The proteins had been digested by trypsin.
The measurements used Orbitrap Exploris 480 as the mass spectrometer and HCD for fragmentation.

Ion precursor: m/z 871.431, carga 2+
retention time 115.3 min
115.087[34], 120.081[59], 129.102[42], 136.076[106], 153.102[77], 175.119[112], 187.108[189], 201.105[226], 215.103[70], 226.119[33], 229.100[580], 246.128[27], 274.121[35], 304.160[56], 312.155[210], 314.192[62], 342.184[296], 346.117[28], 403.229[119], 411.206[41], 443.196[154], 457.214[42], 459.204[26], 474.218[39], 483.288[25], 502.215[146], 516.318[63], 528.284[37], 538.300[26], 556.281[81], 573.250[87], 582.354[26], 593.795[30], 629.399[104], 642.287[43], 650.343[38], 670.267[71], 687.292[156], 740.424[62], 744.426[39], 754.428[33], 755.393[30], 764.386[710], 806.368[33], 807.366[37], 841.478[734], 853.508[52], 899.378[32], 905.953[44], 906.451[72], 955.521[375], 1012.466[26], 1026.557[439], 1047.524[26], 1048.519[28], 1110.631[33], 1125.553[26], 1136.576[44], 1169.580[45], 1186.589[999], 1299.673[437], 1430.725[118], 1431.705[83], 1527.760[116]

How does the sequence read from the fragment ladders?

The precursor is at m/z 871.431, its charge is 2+, and its neutral mass is 1740.847 Da.

y ions in order from the C-terminus, measured from water plus a proton (19.018):
y1 175.119: +156.101 = R
y2 304.160: +129.041 = E
y3 403.229: +99.069 = V
y4 516.318: +113.089 = L/I
y5 629.399: +113.081 = L/I
y6 744.426: +115.027 = D
y7 841.478: +97.052 = P
y8 955.521: +114.043 = N
y9 1026.557: +71.036 = A
y10 1186.589: +160.032 = C(+57.02)
y11 1299.673: +113.084 = L/I
y12 1430.725: +131.052 = M
y13 1527.760: +97.035 = P
What is left from the last y ion to MH+: 214.09 = a gap, perhaps D + V

b ladder (N-terminus first), start = proton (1.007):
b2 215.103: +214.096 = a gap, perhaps D + V
b3 312.155: +97.052 = P
b4 443.196: +131.041 = M
b5 556.281: +113.085 = L/I

These steps get as far as (214.096 Da)PMLC(+57.02)ANPDLLVER, leaving the gaps open. L stands for leucine or isoleucine, which have the same mass.

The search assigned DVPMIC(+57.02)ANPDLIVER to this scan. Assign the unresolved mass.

- DV: calculated 214.095, observed 214.096
The peptide's calculated mass is 1740.854 Da.

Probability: 99%
Assignments: 1186.59 [y10] | 841.48 [y7] | 764.39 [y13^2+] | 229.10 [int(PM)] | 1026.56 [y9] | 1299.67 [y11] | 955.52 [y8] | 342.18 [int(PMI)] | 201.11 [int(PM-CO)] | 312.16 [b3] | 187.11 [a2] | 687.29 [int(PMIC(+57.02)AN)] | 443.20 [b4] | 502.22 [int(PMIC(+57.02))] | 403.23 [y3] | 1430.73 [y12] | 1527.76 [y13] | 175.12 [y1] | 629.40 [y5] | 573.25 [int(PMIC(+57.02)A)] | 556.28 [b5] | 215.10 [b2] | 516.32 [y4] | 304.16 [y2] | 744.43 [y6] | 650.34 [y11^2+] | 528.28 [a5] | 274.12 [int(IC(+57.02))] | 593.80 [y10^2+] | 346.12 [int(C(+57.02)AN)] | 246.13 [int(IC(+57.02)-CO)] | 459.20 [int(IC(+57.02)AN)]